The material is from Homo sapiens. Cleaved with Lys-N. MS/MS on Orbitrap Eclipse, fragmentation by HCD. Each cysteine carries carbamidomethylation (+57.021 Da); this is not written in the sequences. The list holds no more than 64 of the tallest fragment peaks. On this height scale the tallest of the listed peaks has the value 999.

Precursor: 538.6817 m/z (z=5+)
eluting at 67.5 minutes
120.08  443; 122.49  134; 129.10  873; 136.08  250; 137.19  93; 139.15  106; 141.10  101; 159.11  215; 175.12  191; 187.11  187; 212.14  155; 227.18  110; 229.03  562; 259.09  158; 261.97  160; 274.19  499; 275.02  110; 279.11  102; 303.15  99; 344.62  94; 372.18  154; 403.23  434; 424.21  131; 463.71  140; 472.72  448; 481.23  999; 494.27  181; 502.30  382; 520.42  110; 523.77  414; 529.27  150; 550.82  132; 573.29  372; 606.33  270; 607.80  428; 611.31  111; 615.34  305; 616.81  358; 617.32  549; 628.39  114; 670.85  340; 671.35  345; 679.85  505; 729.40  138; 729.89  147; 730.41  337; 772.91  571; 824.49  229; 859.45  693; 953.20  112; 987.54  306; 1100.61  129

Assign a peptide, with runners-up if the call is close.
1. KDRM(ox)VNSNLASVEELKEIDVEVR, 99%

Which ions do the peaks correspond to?
y1 (175.12), y2 (274.19), y3 (403.23), y4 (502.30), y5 (617.32), y6 (730.41), y7 (859.45), y8 (987.54), y8(2+) (494.27), y9 (1100.61), y9(2+) (550.82), y10(2+) (615.34), y11(2+) (679.85), y12(2+) (729.40), y13(2+) (772.91), b7(2+) (424.21), b8(2+) (481.23), b10(2+) (573.29), b11(2+) (616.81), y10-H2O(2+) (606.33), y11-H2O(2+) (670.85), y11-NH3(2+) (671.35), b6-NH3(2+) (372.18), b8-NH3(2+) (472.72), b9-NH3(2+) (529.27), b11-H2O(2+) (607.80), internal-SV-CO (159.11), internal-SV (187.11), internal-EE (259.09)

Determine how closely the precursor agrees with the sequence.
The error is -1.2 ppm relative to the theoretical m/z of 538.6823.

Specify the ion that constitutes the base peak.
Peak at m/z 481.23, assigned b8(2+): the first 8 residues (KDRMVNSN), charge 2+.

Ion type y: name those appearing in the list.
y1, y2, y3, y4, y5, y6, y7, y8, y9, y10, y11, y12 and y13.